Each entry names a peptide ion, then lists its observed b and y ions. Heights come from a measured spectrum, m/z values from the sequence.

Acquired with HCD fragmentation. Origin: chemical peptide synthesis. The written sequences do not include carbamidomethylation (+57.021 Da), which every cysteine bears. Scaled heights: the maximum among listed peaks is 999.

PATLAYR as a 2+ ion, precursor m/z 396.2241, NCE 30
* 169.097 377 <b2>
* 175.119 171 <y1>
* 261.655 11 <y4^2>
* 270.145 136 <b3>
* 338.182 65 <y2>
* 383.229 11 <b4>
* 409.219 275 <y3>
* 454.266 11 <b5>
* 522.303 276 <y4>
* 623.351 999 <y5>
* 694.388 946 <y6>

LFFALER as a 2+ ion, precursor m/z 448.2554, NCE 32
* 175.119 153 <y1>
* 261.160 151 <b2>
* 304.162 31 <y2>
* 318.179 9 <y5^2>
* 391.713 1 <y6^2>
* 408.228 11 <b3>
* 417.246 110 <y3>
* 479.265 4 <b4>
* 488.283 311 <y4>
* 635.351 999 <y5>
* 782.420 218 <y6>

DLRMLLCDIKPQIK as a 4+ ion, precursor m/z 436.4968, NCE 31
* 147.113 256 <y1>
* 193.113 85 <b3^2>
* 229.118 67 <b2>
* 243.158 19 <y4^2>
* 258.634 24 <b4^2>
* 260.197 137 <y2>
* 307.205 65 <y5^2>
* 315.176 37 <b5^2>
* 334.520 88 <y8^3>
* 363.747 160 <y6^2>
* 372.214 26 <y9^3>
* 385.219 688 <b3>
* 388.255 23 <y3>
* 421.261 184 <y7^2>
* 485.308 999 <y4>
* 501.276 928 <y8^2>
* 505.623 182 <y12^3>
* 516.260 533 <b4>
* 543.318 32 <y13^3>
* 557.818 269 <y9^2>
* 613.403 341 <y5>
* 629.344 871 <b5>
* 742.428 195 <b6>
* 841.514 166 <y7>
* 902.459 47 <b7>
* 1001.545 74 <y8>